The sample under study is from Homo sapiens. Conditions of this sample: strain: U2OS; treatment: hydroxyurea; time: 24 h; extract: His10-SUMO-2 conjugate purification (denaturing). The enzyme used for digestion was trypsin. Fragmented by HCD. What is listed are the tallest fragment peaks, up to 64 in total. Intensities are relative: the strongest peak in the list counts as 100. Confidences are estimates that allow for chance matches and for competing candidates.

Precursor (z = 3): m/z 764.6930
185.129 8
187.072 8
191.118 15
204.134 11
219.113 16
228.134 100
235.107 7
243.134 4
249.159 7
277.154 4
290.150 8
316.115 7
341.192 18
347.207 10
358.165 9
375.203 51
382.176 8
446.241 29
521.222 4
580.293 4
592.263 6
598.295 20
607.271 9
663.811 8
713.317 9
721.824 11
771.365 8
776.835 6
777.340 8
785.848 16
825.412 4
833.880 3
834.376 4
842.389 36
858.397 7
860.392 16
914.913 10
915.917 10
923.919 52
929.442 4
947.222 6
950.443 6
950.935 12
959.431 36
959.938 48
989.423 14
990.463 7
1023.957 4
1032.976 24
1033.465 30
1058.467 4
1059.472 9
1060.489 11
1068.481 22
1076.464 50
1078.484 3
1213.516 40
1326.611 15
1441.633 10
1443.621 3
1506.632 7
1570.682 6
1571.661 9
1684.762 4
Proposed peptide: [Carbamyl]-LAFAYLEDLHSEFDEQHGK [99%]
PTMs: carbamylation on the N-terminus
Molecular formula: C103H146N26O34
Share of listed intensity explained: 83%
Cleavages seen: 16 of 18
Protein's organism: Homo sapiens
Assigned peaks:
- 191.118: int. AF-CO
- 204.134: y2
- 219.113: int. AF
- 228.134: b2
- 235.107: int. AY
- 243.134: int. LE
- 249.159: int. YL-CO
- 277.154: int. YL
- 290.150: int. AFA
- 341.192: y3
- 347.207: a3
- 375.203: b3
- 382.176: int. FAY
- 446.241: b4
- 521.222: int. YLED
- 580.293: y5-H2O
- 598.295: y5
- 607.271: y10++
- 663.811: y11++
- 713.317: y6
- 776.835: y13-H2O++
- 777.340: y13-NH3++
- 785.848: y13++
- 833.880: y14-NH3++
- 834.376: y14-NH3++ iso1
- 842.389: y14++
- 860.392: y7
- 914.913: y15-H2O++
- 923.919: y15++
- 950.443: y16-H2O++
- 950.935: y16-NH3++
- 959.431: y16++
- 959.938: y16++ iso1
- 989.423: y8
- 1023.957: y17-H2O++
- 1032.976: y17++
- 1058.467: y9-H2O
- 1059.472: y18-H2O++
- 1068.481: y18++
- 1076.464: y9
- 1213.516: y10
- 1326.611: y11
- 1441.633: y12
- 1570.682: y13